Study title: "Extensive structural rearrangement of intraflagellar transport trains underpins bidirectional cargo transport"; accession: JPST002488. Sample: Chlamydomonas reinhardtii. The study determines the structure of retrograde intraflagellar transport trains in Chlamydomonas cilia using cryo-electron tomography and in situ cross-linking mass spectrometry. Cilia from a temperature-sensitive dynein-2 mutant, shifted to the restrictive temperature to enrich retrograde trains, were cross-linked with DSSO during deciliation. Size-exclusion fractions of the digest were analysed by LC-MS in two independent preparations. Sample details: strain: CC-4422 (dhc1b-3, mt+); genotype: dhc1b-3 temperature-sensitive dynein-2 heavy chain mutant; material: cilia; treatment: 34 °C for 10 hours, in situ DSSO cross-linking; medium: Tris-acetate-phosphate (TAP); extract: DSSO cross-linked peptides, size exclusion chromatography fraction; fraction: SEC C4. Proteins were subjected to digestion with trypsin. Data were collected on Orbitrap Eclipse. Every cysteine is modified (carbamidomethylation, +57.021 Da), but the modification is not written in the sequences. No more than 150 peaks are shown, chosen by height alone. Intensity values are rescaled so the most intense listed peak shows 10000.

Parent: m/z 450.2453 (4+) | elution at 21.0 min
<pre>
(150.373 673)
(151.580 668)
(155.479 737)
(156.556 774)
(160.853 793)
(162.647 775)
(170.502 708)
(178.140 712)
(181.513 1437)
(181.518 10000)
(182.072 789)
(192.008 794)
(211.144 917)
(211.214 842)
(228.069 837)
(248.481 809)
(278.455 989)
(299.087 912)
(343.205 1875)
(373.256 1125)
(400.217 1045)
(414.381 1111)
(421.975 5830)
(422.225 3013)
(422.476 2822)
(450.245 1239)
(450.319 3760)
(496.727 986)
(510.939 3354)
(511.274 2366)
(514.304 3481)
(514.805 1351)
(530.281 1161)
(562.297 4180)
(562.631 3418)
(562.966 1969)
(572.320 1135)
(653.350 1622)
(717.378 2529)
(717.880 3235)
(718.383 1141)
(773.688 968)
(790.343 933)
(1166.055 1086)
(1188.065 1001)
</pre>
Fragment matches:
- 373.256: y3 +VVR
- 514.304: y9 2+
- 343.205: y9 3+
- 653.350: y11 2+ +YD
- 717.378: y13 2+ +GA
- 510.939: y14 3+ +P
- 562.297: y16 3+ +PG
- 421.975: y16 4+
- 211.144: b2 +IP
- 450.245: precursor 4+
- 422.225: y16 4+ iso1
- 422.476: y16 4+ iso2
- 511.274: y14 3+ iso1
- 514.805: y9 2+ iso1
- 562.631: y16 3+ iso1
- 562.966: y16 3+ iso2
- 717.880: y13 2+ iso1
- 718.383: y13 2+ iso2
What it could be: {"IPGPGAYDSRPADKVVR": "90%"}
Modifications: none; Molecular formula: C79H128N24O24; Theoretical neutral mass: 1796.9533 Da; Share of listed intensity explained: 56%; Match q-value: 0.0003; From protein: Uncharacterized protein (CHLRE_12g508100v5, A8IK96); Protein positions: 104-120; Organism: Chlamydomonas reinhardtii